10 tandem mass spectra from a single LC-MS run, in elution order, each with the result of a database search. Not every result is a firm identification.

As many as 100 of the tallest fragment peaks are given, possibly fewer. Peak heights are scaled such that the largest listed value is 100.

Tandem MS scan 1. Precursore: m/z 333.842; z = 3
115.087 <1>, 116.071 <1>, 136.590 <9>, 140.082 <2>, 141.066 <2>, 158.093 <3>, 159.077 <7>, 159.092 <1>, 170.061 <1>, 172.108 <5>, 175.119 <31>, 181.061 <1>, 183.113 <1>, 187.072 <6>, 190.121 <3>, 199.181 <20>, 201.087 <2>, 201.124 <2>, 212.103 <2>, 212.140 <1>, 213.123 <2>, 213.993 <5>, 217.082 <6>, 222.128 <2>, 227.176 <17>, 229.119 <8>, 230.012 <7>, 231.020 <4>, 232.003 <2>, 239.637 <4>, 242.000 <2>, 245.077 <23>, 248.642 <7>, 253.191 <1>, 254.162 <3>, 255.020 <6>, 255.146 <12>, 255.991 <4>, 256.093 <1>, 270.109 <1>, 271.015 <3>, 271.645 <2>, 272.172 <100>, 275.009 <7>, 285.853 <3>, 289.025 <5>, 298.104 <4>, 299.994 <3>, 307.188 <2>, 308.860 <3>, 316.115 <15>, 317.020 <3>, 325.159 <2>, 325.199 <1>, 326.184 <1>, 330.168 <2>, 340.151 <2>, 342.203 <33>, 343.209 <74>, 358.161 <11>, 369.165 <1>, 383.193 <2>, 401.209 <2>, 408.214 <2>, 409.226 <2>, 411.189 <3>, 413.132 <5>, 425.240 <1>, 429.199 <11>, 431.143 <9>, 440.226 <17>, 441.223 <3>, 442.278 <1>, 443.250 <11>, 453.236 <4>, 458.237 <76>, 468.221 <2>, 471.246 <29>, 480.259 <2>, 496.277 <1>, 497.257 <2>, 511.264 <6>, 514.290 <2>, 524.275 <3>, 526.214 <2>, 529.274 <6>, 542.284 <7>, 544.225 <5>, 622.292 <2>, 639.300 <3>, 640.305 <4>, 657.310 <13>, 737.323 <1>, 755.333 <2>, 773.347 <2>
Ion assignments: y2^2 136.590 | y1-NH3 158.093 | int(AD-CO) 159.077 | y3^2 172.108 | y1 175.119 | int(AD) 187.072 | a2 199.181 | int(EA) 201.087 | int(LD-CO) 201.124 | int(DE-CO) 217.082 | b2 227.176 | int(LD) 229.119 | int(DE) 245.077 | y2-H2O 254.162 | y2-NH3 255.146 | y2 272.172 | int(DEA-H2O) 298.104 | int(DEA) 316.115 | y3-H2O 325.199 | y3-NH3 326.184 | int(LDE-H2O) 340.151 | b3 342.203 | y3 343.209 | int(LDE) 358.161 | int(LDEA) 429.199 | int(DEAD) 431.143 | y4-H2O 440.226 | a4 443.250 | b4-H2O 453.236 | y4 458.237 | b4 471.246 | y5-H2O 511.264 | a5 514.290 | b5-H2O 524.275 | y5 529.274 | b5 542.284 | b6-H2O 639.300 | y6-H2O 640.305 | b6 657.310 | y7-H2O 755.333 | y7 773.347
Peptide: ILDEADAPR
How sure: high, 99%
Runners-up: n/a
Source protein: Protocadherin alpha-12 (PCDHA12, Q9UN75) | Taxon: Homo sapiens

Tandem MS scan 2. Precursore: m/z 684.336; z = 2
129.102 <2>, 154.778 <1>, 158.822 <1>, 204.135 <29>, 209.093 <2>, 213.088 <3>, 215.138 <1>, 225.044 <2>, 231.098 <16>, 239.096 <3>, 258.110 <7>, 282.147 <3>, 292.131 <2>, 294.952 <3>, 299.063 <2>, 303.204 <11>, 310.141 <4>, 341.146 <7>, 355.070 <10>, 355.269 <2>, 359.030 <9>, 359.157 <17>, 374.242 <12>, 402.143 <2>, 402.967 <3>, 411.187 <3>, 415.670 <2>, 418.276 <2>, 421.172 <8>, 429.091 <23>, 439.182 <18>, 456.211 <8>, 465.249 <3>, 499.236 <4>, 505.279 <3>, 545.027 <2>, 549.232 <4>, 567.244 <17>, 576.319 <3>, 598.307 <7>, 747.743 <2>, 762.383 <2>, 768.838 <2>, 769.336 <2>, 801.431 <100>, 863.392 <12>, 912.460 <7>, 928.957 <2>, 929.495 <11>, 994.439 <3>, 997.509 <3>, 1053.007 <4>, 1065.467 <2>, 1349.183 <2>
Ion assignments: y1-H2O 129.102 | y2 204.135 | b2 209.093 | int(TE-H2O) 213.088 | int(TE) 231.098 | int(EQ) 258.110 | a3 282.147 | b3-H2O 292.131 | y3 303.204 | b3 310.141 | int(TEQ-H2O) 341.146 | int(TEQ) 359.157 | y4 374.242 | a4 411.187 | b4-H2O 421.172 | b4 439.182 | int(PTEQ) 456.211 | y9^2 465.249 | int(PQAMA) 499.236 | y5 505.279 | b5-H2O 549.232 | b5 567.244 | y6 576.319 | int(PQAMAV) 598.307 | y8 801.431 | b8 863.392 | y9-NH3 912.460 | y9 929.495 | b9 994.439 | b10 1065.467
Peptide: (pyro)-QPTEQPQAMAVGK
How sure: high, 99%
Runners-up: n/a
Source protein: Unconventional myosin-IXb (MYO9B, Q13459) | Taxon: Homo sapiens

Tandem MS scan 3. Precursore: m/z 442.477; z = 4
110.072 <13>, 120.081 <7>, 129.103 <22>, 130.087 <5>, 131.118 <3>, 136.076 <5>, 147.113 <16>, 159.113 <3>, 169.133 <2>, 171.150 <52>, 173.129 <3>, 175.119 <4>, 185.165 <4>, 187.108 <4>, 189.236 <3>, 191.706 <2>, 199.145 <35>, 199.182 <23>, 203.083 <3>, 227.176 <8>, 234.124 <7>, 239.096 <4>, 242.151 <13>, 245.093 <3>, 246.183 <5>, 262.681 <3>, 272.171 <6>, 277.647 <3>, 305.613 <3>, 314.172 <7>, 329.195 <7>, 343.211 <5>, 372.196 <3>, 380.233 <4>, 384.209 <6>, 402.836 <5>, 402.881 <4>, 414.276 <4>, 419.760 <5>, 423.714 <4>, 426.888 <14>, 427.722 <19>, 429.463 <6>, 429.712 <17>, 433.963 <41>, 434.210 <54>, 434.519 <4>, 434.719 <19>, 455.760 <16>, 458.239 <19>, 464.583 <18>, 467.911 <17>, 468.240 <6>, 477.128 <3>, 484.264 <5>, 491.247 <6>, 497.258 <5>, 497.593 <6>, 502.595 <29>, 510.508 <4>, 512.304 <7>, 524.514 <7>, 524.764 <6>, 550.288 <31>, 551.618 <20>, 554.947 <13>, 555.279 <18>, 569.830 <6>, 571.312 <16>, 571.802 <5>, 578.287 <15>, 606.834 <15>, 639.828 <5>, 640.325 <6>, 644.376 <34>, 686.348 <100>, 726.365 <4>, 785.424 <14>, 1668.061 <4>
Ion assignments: immonium H 110.072 | immonium F 120.081 | y1-H2O 129.103 | y1-NH3 130.087 | y1 147.113 | y3^2 159.113 | a2 234.124 | y5-H2O^2 242.151 | b2-NH3 245.093 | y2 246.183 | y7^2 384.209 | y4 414.276 | y12^3 426.888 | y8^2 427.722 | y13^3 464.583 | y9^2 484.264 | y14^3 502.595 | y15^3 551.618 | y12^2 639.828 | y12^2 M+1 640.325
Peptide: NFNIHSSISHESPAVK
How sure: high, 99%
Runners-up: n/a
Source protein: Cell division cycle 7-related protein kinase (CDC7, O00311) | Taxon: Homo sapiens

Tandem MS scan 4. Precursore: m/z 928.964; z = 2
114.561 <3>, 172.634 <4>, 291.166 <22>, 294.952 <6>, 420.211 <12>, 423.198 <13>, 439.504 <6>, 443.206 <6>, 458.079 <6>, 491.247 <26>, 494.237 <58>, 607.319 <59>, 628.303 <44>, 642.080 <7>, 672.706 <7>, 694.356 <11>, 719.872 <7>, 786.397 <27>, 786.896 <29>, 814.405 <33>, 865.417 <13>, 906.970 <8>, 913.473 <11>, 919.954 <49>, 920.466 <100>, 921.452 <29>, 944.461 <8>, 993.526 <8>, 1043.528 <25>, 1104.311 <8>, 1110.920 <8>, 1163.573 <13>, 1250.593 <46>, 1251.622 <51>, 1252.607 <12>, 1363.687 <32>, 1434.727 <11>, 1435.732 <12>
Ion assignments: y3 291.166 | y4 420.211 | b4 423.198 | y5 491.247 | b5 494.237 | b6 607.319 | y6 628.303 | b7 694.356 | y15^2 786.397 | y15^2 M+1 786.896 | y8 814.405 | y9 913.473 | p-H2O^2 919.954 | b9 944.461 | b10 1043.528 | y11 1163.573 | y12 1250.593 | y13 1363.687 | y14 1434.727 | y14 M+1 1435.732
Peptide: VGEHALSSYVSVHAESGK
How sure: high, 99%
Runners-up: n/a
Source protein: Protocadherin alpha-12 (PCDHA12, Q9UN75) | Taxon: Homo sapiens

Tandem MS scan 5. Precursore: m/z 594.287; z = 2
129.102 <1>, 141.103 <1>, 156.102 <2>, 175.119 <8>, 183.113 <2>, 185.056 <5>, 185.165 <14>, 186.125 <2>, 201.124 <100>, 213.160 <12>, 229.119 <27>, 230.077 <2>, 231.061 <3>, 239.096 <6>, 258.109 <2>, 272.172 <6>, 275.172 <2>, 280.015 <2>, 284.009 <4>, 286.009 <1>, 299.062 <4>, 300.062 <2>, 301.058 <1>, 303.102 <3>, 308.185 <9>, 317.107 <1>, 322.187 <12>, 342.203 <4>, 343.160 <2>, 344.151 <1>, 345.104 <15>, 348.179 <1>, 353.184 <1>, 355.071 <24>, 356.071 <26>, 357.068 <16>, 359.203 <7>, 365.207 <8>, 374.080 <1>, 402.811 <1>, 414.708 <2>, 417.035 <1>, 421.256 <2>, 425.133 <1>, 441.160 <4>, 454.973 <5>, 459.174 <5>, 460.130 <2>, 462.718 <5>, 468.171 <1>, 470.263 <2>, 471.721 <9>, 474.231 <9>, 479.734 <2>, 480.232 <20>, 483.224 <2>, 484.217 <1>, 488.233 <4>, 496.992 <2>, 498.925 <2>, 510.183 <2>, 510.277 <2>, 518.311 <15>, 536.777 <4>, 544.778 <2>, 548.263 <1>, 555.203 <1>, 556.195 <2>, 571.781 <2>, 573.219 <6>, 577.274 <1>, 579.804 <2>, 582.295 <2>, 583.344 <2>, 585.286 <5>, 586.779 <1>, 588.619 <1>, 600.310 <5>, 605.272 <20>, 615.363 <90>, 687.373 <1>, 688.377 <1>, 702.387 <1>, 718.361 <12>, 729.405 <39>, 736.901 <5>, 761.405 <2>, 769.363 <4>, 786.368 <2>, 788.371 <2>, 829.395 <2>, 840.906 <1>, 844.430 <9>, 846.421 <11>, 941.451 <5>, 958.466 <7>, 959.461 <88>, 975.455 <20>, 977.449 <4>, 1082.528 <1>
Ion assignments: y1 175.119 | a2 201.124 | b2 229.119 | int(DN) 230.077 | int(N(deam)D) 231.061 | y5^2 308.185 | y2 322.187 | b3 344.151 | int(N(deam)DN) 345.104 | y6^2 365.207 | y3 421.256 | b4-H2O 441.160 | b4 459.174 | y8-NH3^2 471.721 | y8^2 480.232 | y4 518.311 | y9^2 536.777 | b5-H2O 555.203 | b5-NH3 556.195 | b5 573.219 | p-H2O^2 585.286 | y5 615.363 | y6 729.405 | y7 844.430 | y8-H2O 941.451 | y8 959.461
Peptide: DIN(deam)DNPPVFR
How sure: high, 99%
Runners-up: n/a

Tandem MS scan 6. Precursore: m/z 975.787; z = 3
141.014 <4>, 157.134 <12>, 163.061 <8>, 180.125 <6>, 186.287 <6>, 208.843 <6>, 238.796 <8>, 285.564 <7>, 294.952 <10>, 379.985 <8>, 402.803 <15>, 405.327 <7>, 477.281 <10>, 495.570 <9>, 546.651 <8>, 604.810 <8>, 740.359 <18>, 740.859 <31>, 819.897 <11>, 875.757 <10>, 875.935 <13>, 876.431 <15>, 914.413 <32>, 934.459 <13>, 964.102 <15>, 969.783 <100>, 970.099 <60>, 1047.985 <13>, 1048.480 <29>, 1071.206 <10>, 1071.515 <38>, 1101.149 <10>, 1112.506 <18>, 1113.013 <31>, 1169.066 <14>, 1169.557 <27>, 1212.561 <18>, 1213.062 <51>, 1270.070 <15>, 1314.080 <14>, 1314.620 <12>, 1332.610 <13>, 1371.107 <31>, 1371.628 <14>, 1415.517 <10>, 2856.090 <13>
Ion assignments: a2 157.134 | y13^2 740.359 | y13^2 M+1 740.859 | y16^2 875.935 | y16^2 M+1 876.431 | y25^3 914.413 | p-H2O^3 969.783 | p-NH3^3 970.099 | y19^2 1047.985 | y19^2 M+1 1048.480 | y20^2 1112.506 | y20^2 M+1 1113.013 | y22^2 1212.561 | y23^2 1270.070 | y25^2 1371.107
Peptide: ALDSN(deam)SLENDDLSAPGREPGHFNPESR
How sure: medium, 65%
Runners-up: ALDSNSLENDDLSAPGREPGHFNPESR at M+1 (very low, 20%)
Source protein: Leucine-rich repeat flightless-interacting protein 1 (LRRFIP1, Q32MZ4) | Taxon: Homo sapiens

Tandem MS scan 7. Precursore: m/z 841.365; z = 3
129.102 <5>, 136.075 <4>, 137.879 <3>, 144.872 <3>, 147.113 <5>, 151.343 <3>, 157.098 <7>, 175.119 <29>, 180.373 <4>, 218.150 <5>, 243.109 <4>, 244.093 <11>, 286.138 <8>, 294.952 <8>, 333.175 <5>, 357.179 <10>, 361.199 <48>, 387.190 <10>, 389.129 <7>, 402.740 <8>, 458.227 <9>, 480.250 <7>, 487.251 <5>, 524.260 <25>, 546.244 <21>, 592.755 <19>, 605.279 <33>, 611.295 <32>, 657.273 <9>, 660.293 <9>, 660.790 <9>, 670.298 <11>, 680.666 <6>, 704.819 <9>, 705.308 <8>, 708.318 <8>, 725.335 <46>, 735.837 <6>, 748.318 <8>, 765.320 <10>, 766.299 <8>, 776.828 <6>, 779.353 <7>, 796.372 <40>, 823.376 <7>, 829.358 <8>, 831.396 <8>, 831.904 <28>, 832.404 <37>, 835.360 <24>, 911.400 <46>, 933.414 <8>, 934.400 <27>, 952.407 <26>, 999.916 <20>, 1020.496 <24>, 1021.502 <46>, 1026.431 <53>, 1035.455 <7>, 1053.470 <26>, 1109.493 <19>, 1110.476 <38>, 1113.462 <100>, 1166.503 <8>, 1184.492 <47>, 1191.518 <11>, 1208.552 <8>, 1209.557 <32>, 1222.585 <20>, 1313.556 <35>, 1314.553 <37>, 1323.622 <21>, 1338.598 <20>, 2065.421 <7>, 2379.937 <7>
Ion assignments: int(GV-CO) 129.102 | immonium Y 136.075 | int(GV) 157.098 | y1 175.119 | int(GVE) 286.138 | int(GVEA) 357.179 | y2 361.199 | int(TGVE) 387.190 | int(ASDD) 389.129 | y3 524.260 | y10^2 592.755 | y4 611.295 | y11^2 657.273 | y5-NH3 708.318 | y5 725.335 | b8 766.299 | y14-H2O^2 776.828 | y6-NH3 779.353 | y6 796.372 | y15^2 835.360 | y7 911.400 | b10-H2O 934.400 | b10 952.407 | y8 1026.431 | b11-H2O 1035.455 | b12 1110.476 | y9 1113.462 | y10-H2O 1166.503 | y10 1184.492 | b13-H2O 1191.518 | b13 1209.557 | y11 1313.556 | y11 M+1 1314.553 | b14 1338.598
Peptide: YGSGSGQQ(deam)SVTGVEASDDANSYWR
How sure: low, 55%
Runners-up: YGSGSGQ(deam)QSVTGVEASDDANSYWR (low, 40%)
Source protein: Stromal cell-derived factor 2-like protein 1 (SDF2L1, Q9HCN8) | Taxon: Homo sapiens

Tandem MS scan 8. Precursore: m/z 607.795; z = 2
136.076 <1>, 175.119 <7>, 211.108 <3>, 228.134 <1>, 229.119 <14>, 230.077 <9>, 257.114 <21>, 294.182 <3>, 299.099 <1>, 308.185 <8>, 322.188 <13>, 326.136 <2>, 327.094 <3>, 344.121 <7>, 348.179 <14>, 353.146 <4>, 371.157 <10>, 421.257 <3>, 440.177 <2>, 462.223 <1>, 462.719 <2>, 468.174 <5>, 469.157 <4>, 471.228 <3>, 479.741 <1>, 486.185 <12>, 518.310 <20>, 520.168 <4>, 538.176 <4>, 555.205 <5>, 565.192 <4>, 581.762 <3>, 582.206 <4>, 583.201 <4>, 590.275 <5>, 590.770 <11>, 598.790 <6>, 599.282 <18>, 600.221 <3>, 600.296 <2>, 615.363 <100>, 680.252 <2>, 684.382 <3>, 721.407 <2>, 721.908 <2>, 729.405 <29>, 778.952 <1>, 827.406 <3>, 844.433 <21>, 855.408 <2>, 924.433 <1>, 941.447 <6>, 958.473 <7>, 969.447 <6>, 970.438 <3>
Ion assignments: y1 175.119 | a2 229.119 | int(ND) 230.077 | b2 257.114 | int(PPV) 294.182 | y5^2 308.185 | y2 322.188 | int(NDN) 344.121 | b3-H2O 353.146 | b3 371.157 | y3 421.257 | b4-H2O 468.174 | b4-NH3 469.157 | y8-NH3^2 471.228 | y8^2 479.741 | b4 486.185 | y4 518.310 | b5-NH3 583.201 | p-H2O^2 598.790 | p-NH3^2 599.282 | b5 600.221 | y5 615.363 | b6-NH3 680.252 | y6 729.405 | y7-NH3 827.406 | y7 844.433 | y8-NH3 941.447 | y8 958.473
Peptide: (ac)-DVNDNPPVFR
How sure: high, 99%
Runners-up: n/a
Source protein: Protocadherin alpha-8 (PCDHA8, Q9Y5H6) | Taxon: Homo sapiens

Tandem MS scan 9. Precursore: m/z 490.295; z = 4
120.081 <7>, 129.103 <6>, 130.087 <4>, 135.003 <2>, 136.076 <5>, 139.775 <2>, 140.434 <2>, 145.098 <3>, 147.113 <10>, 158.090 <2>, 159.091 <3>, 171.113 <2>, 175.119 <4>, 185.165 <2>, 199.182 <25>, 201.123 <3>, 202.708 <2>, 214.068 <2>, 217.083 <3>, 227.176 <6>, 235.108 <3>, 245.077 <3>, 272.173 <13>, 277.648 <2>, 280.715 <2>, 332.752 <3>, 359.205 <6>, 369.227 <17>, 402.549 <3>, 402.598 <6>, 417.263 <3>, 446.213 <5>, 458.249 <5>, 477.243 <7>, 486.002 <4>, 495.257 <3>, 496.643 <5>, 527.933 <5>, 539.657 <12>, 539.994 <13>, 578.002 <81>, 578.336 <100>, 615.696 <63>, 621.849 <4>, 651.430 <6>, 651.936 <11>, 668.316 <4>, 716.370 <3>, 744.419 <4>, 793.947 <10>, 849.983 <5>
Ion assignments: y1-H2O 129.103 | y1-NH3 130.087 | y1 147.113 | a2 199.182 | int(DE-CO) 217.083 | b2 227.176 | int(DE) 245.077 | y13^3 496.643 | y14^3 539.657 | y14^3 M+1 539.994 | y15^3 578.002 | y15^3 M+1 578.336 | y16^3 615.696 | y11^2 651.430
Peptide: ILDEADAPRHRLLVLVK
How sure: fairly high, 90%
Runners-up: n/a
Source protein: Protocadherin alpha-12 (PCDHA12, Q9UN75) | Taxon: Homo sapiens

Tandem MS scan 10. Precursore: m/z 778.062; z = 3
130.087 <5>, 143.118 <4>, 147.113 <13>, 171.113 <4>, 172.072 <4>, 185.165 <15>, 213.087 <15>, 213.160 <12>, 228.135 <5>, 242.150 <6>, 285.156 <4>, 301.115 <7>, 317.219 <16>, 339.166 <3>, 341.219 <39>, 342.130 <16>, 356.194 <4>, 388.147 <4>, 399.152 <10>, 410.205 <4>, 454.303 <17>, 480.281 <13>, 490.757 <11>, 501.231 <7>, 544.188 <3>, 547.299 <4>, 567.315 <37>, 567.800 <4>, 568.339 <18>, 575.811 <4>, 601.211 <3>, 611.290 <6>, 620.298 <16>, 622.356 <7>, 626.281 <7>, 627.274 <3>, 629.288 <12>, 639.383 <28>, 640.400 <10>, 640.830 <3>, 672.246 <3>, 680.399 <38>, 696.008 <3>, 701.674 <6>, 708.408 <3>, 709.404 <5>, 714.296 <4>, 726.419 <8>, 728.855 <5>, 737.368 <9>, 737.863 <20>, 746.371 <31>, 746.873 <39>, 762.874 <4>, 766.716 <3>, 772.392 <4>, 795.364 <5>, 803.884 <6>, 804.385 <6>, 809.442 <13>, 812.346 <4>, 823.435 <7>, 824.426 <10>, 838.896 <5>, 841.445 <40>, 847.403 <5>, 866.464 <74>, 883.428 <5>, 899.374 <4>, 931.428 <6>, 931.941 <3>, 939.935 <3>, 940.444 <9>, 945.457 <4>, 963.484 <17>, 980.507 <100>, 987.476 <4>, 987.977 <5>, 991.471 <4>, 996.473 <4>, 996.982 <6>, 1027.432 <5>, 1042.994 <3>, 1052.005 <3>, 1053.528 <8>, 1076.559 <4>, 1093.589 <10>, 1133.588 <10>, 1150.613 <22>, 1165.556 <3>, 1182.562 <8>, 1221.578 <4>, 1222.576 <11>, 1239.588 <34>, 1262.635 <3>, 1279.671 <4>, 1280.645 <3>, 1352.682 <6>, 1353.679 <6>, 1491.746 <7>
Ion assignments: y1-NH3 130.087 | int(GL-CO) 143.118 | y1 147.113 | int(GL) 171.113 | int(NG) 172.072 | a2 185.165 | int(DP) 213.087 | b2 213.160 | int(LN) 228.135 | int(IQ) 242.150 | int(GLN) 285.156 | int(NGE) 301.115 | y3 317.219 | b3 341.219 | int(PDE) 342.130 | int(QLN) 356.194 | int(NASD) 388.147 | int(PDEG) 399.152 | b4 454.303 | y4 480.281 | y9^2 490.757 | y10^2 547.299 | y5 567.315 | y11^2 575.811 | b6-NH3 622.356 | int(PDEGLN) 626.281 | b6 639.383 | y6 680.399 | b7-H2O 708.408 | b7 726.419 | y14-H2O^2 737.368 | y14-NH3^2 737.863 | y14^2 746.371 | y14^2 M+1 746.873 | p-NH3^3 772.392 | y15-NH3^2 795.364 | y15^2 803.884 | y15^2 M+1 804.385 | y7 809.442 | b8-H2O 823.435 | y16-NH3^2 838.896 | b8 841.445 | y16^2 847.403 | y8 866.464 | y18-NH3^2 931.428 | y18^2 939.935 | y9-NH3 963.484 | y9 980.507 | y19-H2O^2 987.476 | y19-NH3^2 987.977 | y20-NH3^2 1052.005 | b10 1053.528 | y10-NH3 1076.559 | y10 1093.589 | y11-NH3 1133.588 | y11 1150.613 | b11 1182.562 | b12-H2O 1221.578 | b12 1239.588 | y12-NH3 1262.635 | b13 1352.682 | b13 M+1 1353.679 | y14 1491.746
Peptide: VIQLNASDPDEGLNGEISYGIK
How sure: high, 99%
Runners-up: n/a
Source protein: Protocadherin alpha-12 (PCDHA12, Q9UN75) | Taxon: Homo sapiens

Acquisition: The sample was sourced from Homo sapiens. The protease here was trypsin. Method used for fragmentation: HCD.